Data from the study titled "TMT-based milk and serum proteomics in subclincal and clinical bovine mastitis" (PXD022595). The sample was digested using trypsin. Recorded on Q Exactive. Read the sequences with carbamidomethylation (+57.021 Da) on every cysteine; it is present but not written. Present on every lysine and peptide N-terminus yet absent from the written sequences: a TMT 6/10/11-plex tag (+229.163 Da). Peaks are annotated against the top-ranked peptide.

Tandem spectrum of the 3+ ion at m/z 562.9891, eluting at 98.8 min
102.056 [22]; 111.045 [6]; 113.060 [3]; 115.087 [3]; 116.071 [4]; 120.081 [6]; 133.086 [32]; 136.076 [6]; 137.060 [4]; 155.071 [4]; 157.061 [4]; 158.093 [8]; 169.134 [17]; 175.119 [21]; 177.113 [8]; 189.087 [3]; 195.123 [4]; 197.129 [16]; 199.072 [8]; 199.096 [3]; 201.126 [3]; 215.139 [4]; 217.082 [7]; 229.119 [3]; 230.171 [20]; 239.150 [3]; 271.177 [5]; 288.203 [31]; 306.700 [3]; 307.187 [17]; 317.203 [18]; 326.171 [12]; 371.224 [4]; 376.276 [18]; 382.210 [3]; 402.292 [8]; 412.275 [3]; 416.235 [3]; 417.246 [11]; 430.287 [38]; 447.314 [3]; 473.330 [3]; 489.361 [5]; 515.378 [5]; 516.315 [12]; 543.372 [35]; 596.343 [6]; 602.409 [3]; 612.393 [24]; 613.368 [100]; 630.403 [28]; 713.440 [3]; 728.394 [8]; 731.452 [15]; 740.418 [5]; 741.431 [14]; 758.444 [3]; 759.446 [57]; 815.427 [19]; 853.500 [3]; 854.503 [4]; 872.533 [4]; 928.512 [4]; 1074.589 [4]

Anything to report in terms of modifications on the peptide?
No, there is none to report.

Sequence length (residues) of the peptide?
A total of 13 residues.

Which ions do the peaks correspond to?
102.056 = imm. E, 158.093 = y1-NH3, 169.134 = int PV-CO, 175.119 = y1, 189.087 = int SE-CO, 197.129 = int PV, 199.072 = int SE-H2O, 201.126 = int LS, 217.082 = int SE, 229.119 = int VE, 230.171 = tag ion, 271.177 = y2-NH3, 288.203 = y2, 307.187 = y5 2+, 317.203 = b1, 326.171 = int PVE, 402.292 = a2, 412.275 = b2-H2O, 417.246 = y3, 430.287 = b2, 515.378 = a3, 516.315 = y4, 543.372 = b3, 596.343 = y5-NH3, 602.409 = a4, 612.393 = b4-H2O, 613.368 = y5, 630.403 = b4, 728.394 = y6, 731.452 = a5, 741.431 = b5-H2O, 759.446 = b5, 815.427 = y7, 872.533 = b6, 928.512 = y8, 1074.589 = b8

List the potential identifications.
1. SLLSELSDPVELR [99%]

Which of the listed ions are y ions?
y1, y2, y3, y4, y5, y6, y7 and y8.

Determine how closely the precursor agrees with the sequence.
The error is +3.1 ppm, given a calculated m/z of 562.9874.

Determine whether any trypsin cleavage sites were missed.
No, none.

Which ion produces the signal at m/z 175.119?
It is y1 at m/z 175.119: the last residue (R), charge 1+.